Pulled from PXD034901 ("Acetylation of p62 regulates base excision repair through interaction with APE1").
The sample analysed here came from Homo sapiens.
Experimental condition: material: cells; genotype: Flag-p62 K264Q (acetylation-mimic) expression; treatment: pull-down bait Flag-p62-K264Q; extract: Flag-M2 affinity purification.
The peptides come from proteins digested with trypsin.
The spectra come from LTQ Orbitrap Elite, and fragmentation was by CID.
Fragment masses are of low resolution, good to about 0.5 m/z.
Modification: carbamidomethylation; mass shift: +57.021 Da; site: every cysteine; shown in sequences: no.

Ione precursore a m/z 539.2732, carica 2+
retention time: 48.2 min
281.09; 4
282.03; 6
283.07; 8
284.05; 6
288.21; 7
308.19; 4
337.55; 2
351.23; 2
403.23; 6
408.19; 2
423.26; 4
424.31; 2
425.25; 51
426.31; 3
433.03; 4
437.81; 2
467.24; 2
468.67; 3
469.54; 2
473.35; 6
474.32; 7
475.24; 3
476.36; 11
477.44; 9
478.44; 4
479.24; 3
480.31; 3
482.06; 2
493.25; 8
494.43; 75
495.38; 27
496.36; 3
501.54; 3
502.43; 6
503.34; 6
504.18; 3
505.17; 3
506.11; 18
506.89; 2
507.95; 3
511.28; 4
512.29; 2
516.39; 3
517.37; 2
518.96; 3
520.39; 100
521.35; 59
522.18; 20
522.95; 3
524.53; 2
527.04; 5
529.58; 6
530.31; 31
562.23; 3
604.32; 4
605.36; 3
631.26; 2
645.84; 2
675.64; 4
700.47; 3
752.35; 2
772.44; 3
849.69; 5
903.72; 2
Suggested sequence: [Formyl]-LSPFMADIR
Match confidence: 90%
Mods: formylation on the N-terminus
Molecular formula: C48H76N12O14S
Calculated monoisotopic mass: 1076.5325 Da
Precursor error: -0.6 ppm
Matched intensity: 21%
Cleavages seen: 6 of 8
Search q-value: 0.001
Protein: Filamin-A (FLNA, P21333)
Residues: 656-664
Organism: Homo sapiens
Observed mass: 1076.532 Da
Residues whose order the peaks leave open: L1-S2, I8-R9
Peak identities: y2 288.21, y3 403.23, y4 474.32, y6 752.35, y7++ 425.25, b4 473.35, b5 604.32, b3-H2O 308.19, b7-H2O 772.44, precursor-H2O++ 530.31, y4 isotope 475.24